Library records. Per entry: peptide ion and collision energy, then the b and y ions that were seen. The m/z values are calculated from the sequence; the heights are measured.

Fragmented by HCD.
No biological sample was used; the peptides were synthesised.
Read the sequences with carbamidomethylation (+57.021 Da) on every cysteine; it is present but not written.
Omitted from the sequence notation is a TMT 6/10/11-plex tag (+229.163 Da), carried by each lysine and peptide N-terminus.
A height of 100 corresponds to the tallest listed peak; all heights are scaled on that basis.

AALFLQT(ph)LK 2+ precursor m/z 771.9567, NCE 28
301.2073 29 b1
372.2444 36 b2
376.2757 67 y1
485.3285 52 b3
489.3598 100 y2
632.3969 40 b4
670.3738 6 y3
745.4810 36 b5
798.4324 3 y4
873.5396 27 b6
911.5165 8 y5
1058.5848 9 y6
1167.6376 2 b8
1171.6689 6 y7
1242.7061 5 y8

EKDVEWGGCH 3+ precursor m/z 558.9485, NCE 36
156.0768 100 y1
316.1074 10 y2
358.7390 2 b2^2
359.2128 4 b1
373.1289 5 y3
416.2525 49 b3^2
430.1503 8 y4
465.7867 11 b4^2
530.3080 50 b5^2
616.2296 7 y5
623.3476 18 b6^2
651.8583 32 b7^2
658.8164 2 y9^2
680.3691 49 b8^2
745.2722 2 y6
760.3844 32 b9^2
831.4976 4 b3
844.3406 4 y7
930.5660 2 b4
1059.6086 7 b5
1359.7308 2 b8

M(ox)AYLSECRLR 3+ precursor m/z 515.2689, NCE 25
175.1190 21 y1
288.2030 3 y2
302.6710 100 y4^2
377.2056 3 b1
410.7083 3 y6^2
448.2427 7 b2
584.3006 11 y9^2
611.3060 16 b3
628.8019 9 b8^2
685.3439 23 b9^2
811.4221 2 b5
820.4094 4 y6
940.4647 26 b6

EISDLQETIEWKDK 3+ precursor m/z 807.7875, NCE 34
359.2128 54 b1
376.2757 100 y1
424.7839 12 y3^2
472.2969 31 b2
491.3027 31 y2
517.8236 65 y4^2
559.3289 12 b3
582.3448 23 y5^2
638.8869 12 y6^2
674.3558 85 b4
689.4108 31 y7^2
753.9321 15 y8^2
787.4399 35 b5
817.9614 12 y9^2
848.5605 15 y3
874.5034 42 y10^2
915.4985 19 b6
932.0168 8 y11^2
966.0300 15 b12^2
975.5328 19 y12^2
1023.5434 46 b13^2
1032.0748 15 y13^2
1034.6399 19 y4
1044.5410 15 b7
1145.5887 12 b8
1163.6825 15 y5
1258.6729 4 b9
1276.7666 4 y6
1387.7155 8 b10

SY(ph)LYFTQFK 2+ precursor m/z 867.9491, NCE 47
317.2022 100 b1
376.2757 57 y1
523.3442 30 y2
560.2319 57 b2
651.4027 9 y3
673.3160 55 b3
752.4504 7 y4
836.3793 32 b4
983.4477 9 b5
1062.5822 4 y6

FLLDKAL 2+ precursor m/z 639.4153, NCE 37
377.2386 100 b1
490.3227 28 b2
538.3494 18 b5^2
560.3969 51 y3
573.8680 18 b6^2
603.4067 16 b3
675.4238 18 y4
718.4337 47 b4
788.5079 18 y5
901.5920 18 y6